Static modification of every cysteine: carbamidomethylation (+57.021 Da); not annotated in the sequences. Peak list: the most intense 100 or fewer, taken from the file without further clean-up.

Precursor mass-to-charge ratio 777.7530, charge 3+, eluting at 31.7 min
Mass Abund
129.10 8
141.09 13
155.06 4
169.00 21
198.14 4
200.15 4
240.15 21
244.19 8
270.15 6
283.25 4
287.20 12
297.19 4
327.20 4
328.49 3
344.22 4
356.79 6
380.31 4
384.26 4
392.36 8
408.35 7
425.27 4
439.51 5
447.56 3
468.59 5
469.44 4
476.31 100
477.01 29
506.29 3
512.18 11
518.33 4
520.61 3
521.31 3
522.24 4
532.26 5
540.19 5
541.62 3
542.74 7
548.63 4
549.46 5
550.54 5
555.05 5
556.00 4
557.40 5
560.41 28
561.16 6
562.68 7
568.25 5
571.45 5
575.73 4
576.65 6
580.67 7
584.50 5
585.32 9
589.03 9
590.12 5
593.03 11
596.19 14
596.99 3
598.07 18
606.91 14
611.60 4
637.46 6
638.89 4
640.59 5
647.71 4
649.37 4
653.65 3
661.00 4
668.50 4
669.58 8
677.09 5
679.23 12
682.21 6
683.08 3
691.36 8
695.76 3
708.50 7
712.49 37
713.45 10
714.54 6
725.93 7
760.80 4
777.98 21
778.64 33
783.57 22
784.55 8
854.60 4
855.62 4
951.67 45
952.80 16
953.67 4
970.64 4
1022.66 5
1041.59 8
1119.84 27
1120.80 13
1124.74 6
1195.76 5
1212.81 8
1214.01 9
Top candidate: unassigned
Neutral mass: 2330.237 Da

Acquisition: Source organism: Methylorubrum extorquens PA1. Conditions of this sample: strain: PA1; material: bacterial cells. The peptides come from proteins digested with trypsin. The fragmentation method was HCD, and the measurements were made on Orbitrap Fusion. Fragment masses are of low resolution, good to about 0.5 m/z.